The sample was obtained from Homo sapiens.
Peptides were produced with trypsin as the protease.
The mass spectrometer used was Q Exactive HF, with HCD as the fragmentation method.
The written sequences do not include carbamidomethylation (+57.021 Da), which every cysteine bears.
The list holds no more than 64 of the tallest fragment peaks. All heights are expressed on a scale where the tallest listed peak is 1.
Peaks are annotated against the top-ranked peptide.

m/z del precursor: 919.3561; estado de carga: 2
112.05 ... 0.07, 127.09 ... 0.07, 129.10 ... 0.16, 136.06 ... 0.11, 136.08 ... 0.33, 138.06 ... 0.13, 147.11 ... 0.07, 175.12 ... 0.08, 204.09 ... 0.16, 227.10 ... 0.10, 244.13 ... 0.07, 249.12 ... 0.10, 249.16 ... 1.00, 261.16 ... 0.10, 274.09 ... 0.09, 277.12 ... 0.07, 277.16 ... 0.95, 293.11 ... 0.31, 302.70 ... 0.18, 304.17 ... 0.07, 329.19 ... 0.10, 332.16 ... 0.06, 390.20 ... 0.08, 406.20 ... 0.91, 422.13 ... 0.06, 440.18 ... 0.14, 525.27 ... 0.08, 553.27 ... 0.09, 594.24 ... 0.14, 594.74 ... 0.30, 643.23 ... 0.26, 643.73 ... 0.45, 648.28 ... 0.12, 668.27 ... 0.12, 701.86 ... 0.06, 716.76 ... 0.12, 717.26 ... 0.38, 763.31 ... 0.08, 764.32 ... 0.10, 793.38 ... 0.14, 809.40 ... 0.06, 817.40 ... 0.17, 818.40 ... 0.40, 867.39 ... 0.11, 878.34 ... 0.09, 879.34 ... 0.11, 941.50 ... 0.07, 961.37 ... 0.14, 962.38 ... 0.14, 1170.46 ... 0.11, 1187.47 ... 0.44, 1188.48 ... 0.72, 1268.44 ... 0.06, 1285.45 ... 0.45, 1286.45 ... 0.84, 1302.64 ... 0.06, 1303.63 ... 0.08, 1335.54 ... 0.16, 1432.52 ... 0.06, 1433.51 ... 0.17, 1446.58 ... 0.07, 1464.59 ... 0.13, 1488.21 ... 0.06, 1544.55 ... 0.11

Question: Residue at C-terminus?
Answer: K, that is, lysine.

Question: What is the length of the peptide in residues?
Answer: A total of 14 residues.

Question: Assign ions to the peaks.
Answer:
  147.11 y1 +K
  261.16 y2 +N
  390.20 y3 +E
  648.28 y5 +EE
  763.31 y6 +D
  878.34 y7 +D
  1285.45 y10 +PET[+79.9663]
  643.23 y10++
  1432.52 y11 +F
  716.76 y11++
  277.16 b2 +IY
  406.20 b3 +E
  553.27 b4 +F
  129.10 y1-H2O
  244.13 y2-NH3
  961.37 y8-H3PO4
  1187.47 y10-H3PO4
  594.24 y10-H3PO4++
  1544.55 y12-NH3
  249.16 a2
  525.27 a4
  227.10 PE internal
  249.12 EF-CO internal
  277.12 EF internal
  293.11 YE internal
  440.18 YEF internal
  136.08 Y immonium
  962.38 y8-H3PO4 13C

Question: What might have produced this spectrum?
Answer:
* IYEFPET[+79.9663]DDEEENK - 99%

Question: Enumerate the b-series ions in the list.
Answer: b2, b3 and b4.

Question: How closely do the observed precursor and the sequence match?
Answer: Expected m/z 919.3562; deviation -0.1 ppm.

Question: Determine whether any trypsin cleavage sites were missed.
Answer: Count: 0.